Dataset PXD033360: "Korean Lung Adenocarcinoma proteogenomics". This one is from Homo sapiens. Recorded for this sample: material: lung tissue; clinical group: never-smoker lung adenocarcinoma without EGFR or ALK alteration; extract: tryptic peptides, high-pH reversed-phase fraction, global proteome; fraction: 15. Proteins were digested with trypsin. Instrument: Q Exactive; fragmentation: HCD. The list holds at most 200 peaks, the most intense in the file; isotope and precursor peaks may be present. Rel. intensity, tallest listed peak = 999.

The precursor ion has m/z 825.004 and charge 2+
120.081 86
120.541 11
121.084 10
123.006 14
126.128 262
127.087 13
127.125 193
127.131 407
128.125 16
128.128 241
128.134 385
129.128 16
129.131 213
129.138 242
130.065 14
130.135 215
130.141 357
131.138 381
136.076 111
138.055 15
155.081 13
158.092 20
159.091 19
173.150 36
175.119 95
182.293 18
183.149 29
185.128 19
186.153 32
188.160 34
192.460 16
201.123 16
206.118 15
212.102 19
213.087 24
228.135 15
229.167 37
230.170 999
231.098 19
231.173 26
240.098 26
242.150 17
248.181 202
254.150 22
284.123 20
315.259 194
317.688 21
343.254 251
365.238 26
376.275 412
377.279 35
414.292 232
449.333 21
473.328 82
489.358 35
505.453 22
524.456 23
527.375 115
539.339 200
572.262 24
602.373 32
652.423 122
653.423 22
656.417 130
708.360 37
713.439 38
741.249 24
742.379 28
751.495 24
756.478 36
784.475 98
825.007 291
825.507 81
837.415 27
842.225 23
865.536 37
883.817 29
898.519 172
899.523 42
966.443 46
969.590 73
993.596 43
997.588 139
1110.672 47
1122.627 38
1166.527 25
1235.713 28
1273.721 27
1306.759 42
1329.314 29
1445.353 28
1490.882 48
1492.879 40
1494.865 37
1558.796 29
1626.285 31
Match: [TMT6plex]-IALEGANVIYK[TMT6plex]
Probability: 0.99
PTMs: a TMT 6/10/11-plex tag on the N-terminus and a TMT 6/10/11-plex tag on K11
Calculated monoisotopic mass: 1647.9965 Da
Bond coverage: 10 of 10
Protein match: TATA box-binding protein-like 1 (TBPL1, P62380)
Position in protein: 31-41
Fragment assignments: reporter ion 126.128; reporter ion 127.125; reporter ion 127.131; reporter ion 128.125; reporter ion 128.128; reporter ion 128.134; reporter ion 129.128; reporter ion 129.131; reporter ion 129.138; reporter ion 130.135; reporter ion 130.141; reporter ion 131.138; immonium Y 136.076; int AL 185.128; tag ion 230.170; tag ion 13C 231.173; a(1)+ 315.259; b(1)+ 343.254; y(1)+ 376.275; y(1)+ 13C 377.279; b(2)+ 414.292; b(3)+ 527.375; y(2)+ 539.339; y(3)+ 652.423; y(3)+ 13C 653.423; b(4)+ 656.417; b(5)+ 713.439; y(4)+ 751.495; a(6)+ 756.478; b(6)+ 784.475; p++ 825.007; p++ 13C 825.507; y(5)+ 865.536; b(7)+ 898.519; b(7)+ 13C 899.523; a(8)+ 969.590; y(7)+ 993.596; b(8)+ 997.588; b(9)+ 1110.672; y(8)+ 1122.627; y(9)+ 1235.713; y(10)+ 1306.759